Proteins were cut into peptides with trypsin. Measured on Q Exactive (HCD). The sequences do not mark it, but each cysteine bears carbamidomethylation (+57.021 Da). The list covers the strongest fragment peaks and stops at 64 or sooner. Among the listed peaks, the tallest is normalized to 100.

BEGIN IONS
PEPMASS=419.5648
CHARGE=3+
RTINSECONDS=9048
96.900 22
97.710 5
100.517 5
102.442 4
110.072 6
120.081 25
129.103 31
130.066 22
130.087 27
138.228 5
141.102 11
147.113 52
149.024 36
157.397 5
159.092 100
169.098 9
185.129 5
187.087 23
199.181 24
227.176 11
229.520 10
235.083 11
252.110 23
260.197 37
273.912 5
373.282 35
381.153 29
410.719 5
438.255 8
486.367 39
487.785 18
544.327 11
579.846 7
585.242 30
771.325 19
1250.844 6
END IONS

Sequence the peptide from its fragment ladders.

Precursor m/z = 419.5648, charge = 3+, neutral mass = 1255.673 Da.

y series, read from the C-terminus, starting from water plus a proton (19.018):
y1 147.113: +128.095 = K
y2 260.197: +113.084 = L/I
y3 373.282: +113.085 = L/I
y4 486.367: +113.085 = L/I
From the last y ion up to MH+: 770.31 = an open gap

Beginning at a proton (1.007), read the b ions from the N-terminus:
b2 252.110: +251.103 = perhaps H + N (order unknown)
b3 381.153: +129.043 = E
b5 585.242: +204.089 = perhaps F + G (order unknown)
b6 771.325: +186.083 = W

Reading, N- to C-terminus: <gap 251.103>E<gap 204.089>WLLLK (unresolved stretches are given as masses). Any L could be I.

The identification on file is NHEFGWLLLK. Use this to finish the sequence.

251.103 Da is NH, whose residues add up to 251.102.
204.089 Da is FG, whose residues add up to 204.090.
The whole peptide comes to 1255.671 Da, against 1255.673 measured.

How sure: 0.99
Fragment assignments: y1+ at 147.113; y2+ at 260.197; y3+ at 373.282; y4+ at 486.367; b2+ at 252.110; b3+ at 381.153; b5+ at 585.242; b6+ at 771.325; y1-H2O+ at 129.103; y1-NH3+ at 130.087; b2-NH3+ at 235.083; internal LL-CO at 199.181; internal LL at 227.176; imm. H at 110.072; imm. F at 120.081; imm. W at 159.092